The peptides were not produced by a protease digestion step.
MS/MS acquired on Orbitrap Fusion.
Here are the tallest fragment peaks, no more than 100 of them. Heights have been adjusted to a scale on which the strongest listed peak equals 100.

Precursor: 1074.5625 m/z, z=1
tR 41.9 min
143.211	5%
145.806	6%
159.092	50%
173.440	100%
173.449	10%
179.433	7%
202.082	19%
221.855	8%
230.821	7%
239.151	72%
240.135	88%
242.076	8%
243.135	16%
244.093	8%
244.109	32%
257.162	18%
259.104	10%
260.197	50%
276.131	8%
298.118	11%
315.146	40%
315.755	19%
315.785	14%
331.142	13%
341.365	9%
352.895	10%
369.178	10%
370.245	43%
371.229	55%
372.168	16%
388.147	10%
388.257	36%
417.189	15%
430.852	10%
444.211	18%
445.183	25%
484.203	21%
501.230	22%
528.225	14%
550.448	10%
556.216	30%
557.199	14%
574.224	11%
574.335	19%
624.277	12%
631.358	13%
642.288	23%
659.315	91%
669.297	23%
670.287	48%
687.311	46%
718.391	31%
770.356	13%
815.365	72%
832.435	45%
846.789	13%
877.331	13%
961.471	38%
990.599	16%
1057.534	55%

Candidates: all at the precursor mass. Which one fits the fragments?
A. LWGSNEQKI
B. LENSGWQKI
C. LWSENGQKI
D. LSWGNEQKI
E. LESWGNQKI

Choice B (LENSGWQKI).

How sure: 0.99
Ions assigned:
260.197 y(2)
388.257 y(3)
574.335 y(4)
631.358 y(5)
718.391 y(6)
832.435 y(7)
961.471 y(8)
243.135 b(2)
444.211 b(4)
501.230 b(5)
687.311 b(6)
815.365 b(7)
370.245 y(3)-18
484.203 b(5)-17
669.297 b(6)-18
670.287 b(6)-17
659.315 a(6)
1057.534 prec-17
259.104 int. NSG
331.142 int. SGW
372.168 int. GWQ
388.147 int. ENSG
445.183 int. NSGW
159.092 Imm-W